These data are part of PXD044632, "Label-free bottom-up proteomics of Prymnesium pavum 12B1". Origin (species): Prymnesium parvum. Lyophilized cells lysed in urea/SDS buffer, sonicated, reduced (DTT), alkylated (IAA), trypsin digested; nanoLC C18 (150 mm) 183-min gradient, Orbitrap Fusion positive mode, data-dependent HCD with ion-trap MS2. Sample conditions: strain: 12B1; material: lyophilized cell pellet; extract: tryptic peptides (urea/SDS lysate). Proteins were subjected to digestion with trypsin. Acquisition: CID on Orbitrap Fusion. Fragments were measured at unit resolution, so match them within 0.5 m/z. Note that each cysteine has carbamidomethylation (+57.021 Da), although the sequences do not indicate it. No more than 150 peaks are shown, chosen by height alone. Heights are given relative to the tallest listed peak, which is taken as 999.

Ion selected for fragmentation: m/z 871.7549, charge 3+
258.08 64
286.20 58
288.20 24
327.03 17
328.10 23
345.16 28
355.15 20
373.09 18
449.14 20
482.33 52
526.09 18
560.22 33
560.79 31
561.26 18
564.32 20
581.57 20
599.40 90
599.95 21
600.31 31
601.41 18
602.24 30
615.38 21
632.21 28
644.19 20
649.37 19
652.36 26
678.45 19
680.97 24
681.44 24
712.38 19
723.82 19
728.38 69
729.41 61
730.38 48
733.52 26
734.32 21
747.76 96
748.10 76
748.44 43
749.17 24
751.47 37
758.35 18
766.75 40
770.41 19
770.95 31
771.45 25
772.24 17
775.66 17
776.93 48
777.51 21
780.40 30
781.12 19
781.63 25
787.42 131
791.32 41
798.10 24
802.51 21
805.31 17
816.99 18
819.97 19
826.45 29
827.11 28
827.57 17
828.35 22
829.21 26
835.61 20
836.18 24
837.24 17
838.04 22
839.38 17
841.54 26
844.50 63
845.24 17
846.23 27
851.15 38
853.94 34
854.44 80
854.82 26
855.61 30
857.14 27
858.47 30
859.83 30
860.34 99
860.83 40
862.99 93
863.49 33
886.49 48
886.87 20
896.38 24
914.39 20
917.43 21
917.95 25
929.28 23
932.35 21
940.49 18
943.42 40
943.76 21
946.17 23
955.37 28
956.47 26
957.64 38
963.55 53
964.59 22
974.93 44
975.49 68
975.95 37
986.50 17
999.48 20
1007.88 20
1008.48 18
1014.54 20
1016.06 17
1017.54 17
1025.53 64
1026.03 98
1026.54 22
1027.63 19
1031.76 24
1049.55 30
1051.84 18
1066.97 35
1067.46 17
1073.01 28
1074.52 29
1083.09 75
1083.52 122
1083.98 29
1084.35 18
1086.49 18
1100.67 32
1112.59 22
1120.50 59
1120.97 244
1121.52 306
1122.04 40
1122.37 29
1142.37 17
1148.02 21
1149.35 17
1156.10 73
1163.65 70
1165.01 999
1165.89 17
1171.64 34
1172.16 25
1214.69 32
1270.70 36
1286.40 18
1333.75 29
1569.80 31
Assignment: WVYDTDDDNELQRPDVGIPLPR
Confidence: 0.99
Calculated monoisotopic mass: 2612.2507 Da
Precursor error: -3.0 ppm
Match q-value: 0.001
Source protein: Glycosyltransferase 2-like domain-containing protein (AB1Y20_009485, A0AB34K570)
Precursor neutral mass: 2612.243 Da
Residues the ladder does not order: W1-V2, D4-D6, D8-Q12, P14-D15, G17-R22
Peak labels: y_20++ at 1165.01 | y_19++ at 1083.52 | y_15++ at 860.34 | b_12++ at 747.76 | b_2 at 286.20 | y_9 at 963.55 | y_7 at 751.47 | b_6 at 780.40 | y_6 at 652.36 | y_9 iso1 at 964.59